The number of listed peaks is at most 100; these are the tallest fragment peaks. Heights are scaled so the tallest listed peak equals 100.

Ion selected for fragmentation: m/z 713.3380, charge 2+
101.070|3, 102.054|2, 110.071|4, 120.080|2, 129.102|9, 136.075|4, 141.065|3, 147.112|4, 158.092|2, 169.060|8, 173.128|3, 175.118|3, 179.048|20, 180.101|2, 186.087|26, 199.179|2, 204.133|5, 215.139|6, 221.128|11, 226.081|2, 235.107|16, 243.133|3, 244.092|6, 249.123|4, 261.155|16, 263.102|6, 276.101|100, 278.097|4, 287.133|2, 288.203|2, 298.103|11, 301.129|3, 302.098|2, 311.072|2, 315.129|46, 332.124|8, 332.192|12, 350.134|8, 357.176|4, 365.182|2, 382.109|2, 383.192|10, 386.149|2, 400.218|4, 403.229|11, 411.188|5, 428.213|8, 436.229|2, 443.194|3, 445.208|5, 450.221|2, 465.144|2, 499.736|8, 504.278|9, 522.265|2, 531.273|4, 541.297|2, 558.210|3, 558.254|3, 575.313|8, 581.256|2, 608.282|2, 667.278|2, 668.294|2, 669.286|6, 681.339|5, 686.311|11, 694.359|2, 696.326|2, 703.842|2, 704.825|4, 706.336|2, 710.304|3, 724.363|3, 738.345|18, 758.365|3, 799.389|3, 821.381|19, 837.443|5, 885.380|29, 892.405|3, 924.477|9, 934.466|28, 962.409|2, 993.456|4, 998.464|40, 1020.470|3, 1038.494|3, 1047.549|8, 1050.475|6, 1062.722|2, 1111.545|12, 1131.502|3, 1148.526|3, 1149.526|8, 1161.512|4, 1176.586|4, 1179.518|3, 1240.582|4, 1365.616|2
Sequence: ANEILM(ox)M(diox)ATAAGGK (90%)
Modifications: oxidation on M6 and dioxidation on M7 | Theoretical neutral mass: 1424.6640 Da | Matched intensity: 50% | Precursor neutral mass: 1424.661 Da
Ion assignments: imm(E) (102.054), y1-H2O (129.102), y1 (147.112), a2 (158.092), b2-NH3 (169.060), b2 (186.087), y2 (204.133), y3 (261.155), a3 (287.133), b3-NH3 (298.103), b3 (315.129), y4 (332.192), NEI internal (357.176), M(ox)M(diox)A internal (382.109), a4 (400.218), y5 (403.229), b4-NH3 (411.188), b4 (428.213), y9++ (443.194), y10++ (499.736), y6 (504.278), b5 (541.297), y7 (575.313), precursor-CH4SO++ (681.339), precursor-NH3++ (704.825), y8 (738.345), y9-CH4SO (821.381), y9 (885.380), y10-CH4SO (934.466), y10 (998.464), y11-CH4SO (1047.549), y11 (1111.545), y12-CH4SO (1176.586), y12 (1240.582)

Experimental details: Taxon: Prevotella intermedia ATCC 25611 = DSM 20706. Conditions of this sample: strain: ATCC 25611. Digestion of the proteins employed trypsin. Instrument: Orbitrap Fusion Lumos.